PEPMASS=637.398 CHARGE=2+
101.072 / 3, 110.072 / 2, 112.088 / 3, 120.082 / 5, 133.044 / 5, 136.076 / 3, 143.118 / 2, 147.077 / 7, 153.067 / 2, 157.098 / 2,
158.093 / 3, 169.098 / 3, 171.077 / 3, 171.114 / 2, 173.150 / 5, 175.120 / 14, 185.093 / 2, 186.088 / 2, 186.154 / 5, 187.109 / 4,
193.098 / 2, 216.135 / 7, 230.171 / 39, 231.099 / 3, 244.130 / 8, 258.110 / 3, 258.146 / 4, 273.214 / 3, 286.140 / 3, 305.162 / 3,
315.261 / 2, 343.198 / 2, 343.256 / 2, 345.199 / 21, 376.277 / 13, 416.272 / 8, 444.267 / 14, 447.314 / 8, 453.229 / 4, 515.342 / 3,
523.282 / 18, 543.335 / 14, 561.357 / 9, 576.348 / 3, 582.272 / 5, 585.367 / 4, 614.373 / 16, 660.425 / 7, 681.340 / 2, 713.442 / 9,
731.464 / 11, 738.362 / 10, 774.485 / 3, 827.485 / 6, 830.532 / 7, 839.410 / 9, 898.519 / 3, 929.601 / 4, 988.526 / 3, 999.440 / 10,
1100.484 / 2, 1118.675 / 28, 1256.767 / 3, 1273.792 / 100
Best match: [+229.1629]-DVVAVNAK[+229.1629] (confidence 0.99)
Modifications: a TMT 6/10/11-plex tag on the N-terminus and a TMT 6/10/11-plex tag on K8 | Formula: C51[13C]8H102N12[15N]2O16 | Calculated mass: 1272.7807 Da | Cleavages seen: 7 of 7 | Source protein: DUF5666 domain-containing protein (H16_A2157, Q0K9R7) | Residues: 137-144 | Taxon: Cupriavidus necator | Measured neutral mass: 1272.781 Da | Order not fixed by the main ion series: none
Ions assigned:
230.171	cleaved tag
345.199	b1
376.277	y1
416.272	a2
444.267	b2
447.314	y2
515.342	a3
543.335	b3
561.357	y3
614.373	b4
660.425	y4
713.442	b5
731.464	y5
827.485	b6
830.532	y6
898.519	b7
929.601	y7
1273.792	parent

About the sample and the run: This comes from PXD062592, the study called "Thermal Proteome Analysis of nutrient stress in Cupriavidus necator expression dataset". The sample analysed here came from Cupriavidus necator H16. Experimental condition: strain: H16; material: cells. enzyme=trypsin. Instrument of acquisition: Q Exactive. The software merged each recognised isotope cluster into one peak at charge 1.